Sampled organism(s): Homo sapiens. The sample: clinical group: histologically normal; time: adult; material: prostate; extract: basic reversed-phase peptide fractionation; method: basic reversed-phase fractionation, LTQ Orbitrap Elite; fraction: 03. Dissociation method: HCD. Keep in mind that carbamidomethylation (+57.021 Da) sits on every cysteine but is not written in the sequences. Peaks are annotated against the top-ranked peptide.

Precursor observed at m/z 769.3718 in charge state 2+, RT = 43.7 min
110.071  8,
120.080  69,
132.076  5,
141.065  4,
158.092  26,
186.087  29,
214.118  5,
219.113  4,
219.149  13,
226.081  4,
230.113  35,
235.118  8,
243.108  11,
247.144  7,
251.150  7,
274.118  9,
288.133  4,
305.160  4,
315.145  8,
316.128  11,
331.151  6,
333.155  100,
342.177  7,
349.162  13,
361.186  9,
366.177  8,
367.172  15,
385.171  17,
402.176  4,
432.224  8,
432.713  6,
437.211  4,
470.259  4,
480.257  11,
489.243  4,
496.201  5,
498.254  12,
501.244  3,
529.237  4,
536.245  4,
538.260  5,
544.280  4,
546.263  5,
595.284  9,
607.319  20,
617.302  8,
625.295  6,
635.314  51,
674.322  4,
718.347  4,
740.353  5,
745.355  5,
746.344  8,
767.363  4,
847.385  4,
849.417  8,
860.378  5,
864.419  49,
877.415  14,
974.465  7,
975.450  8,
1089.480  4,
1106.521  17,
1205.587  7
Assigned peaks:
230.11  y2 +PN
367.17  y3 +H
480.26  y4 +L
595.28  y5 +D
767.36  y7 +TA
864.42  y8 +P
432.71  y8++
1106.52  y10 +NQ
1205.59  y11 +V
186.09  b2 +NA
333.16  b3 +F
432.22  b4 +V
546.26  b5 +N
674.32  b6 +Q
349.16  y3-H2O
847.39  y8-NH3
974.47  y9-H2O
975.45  y9-NH3
315.15  b3-H2O
316.13  b3-NH3
529.24  b5-NH3
158.09  a2
305.16  a3
214.12  VN internal
219.11  AF internal
219.15  FV-CO internal
235.12  HP internal
243.11  NQ internal
247.14  FV internal
251.15  LH internal
342.18  VNQ internal
361.19  FVN internal
366.18  DLH internal
385.17  PTAD internal
437.21  ADLH internal
489.24  FVNQ internal
498.25  PTADL internal
635.31  PTADLH internal
110.07  imm H
120.08  imm F
Top candidate: NAFVNQPTADLHPN
Probability: 0.99
Molecular formula: C67H100N20O22 | Calculated mass: 1536.7321 Da | Matched intensity: 81% | Cleavages seen: 10 of 13 | From protein: Collagen alpha-1(XII) chain (COL12A1, Q99715) | Location: 2558-2571 | Species: Homo sapiens | Stretches of unproven order: N1-A2, T8-A9, P13-N14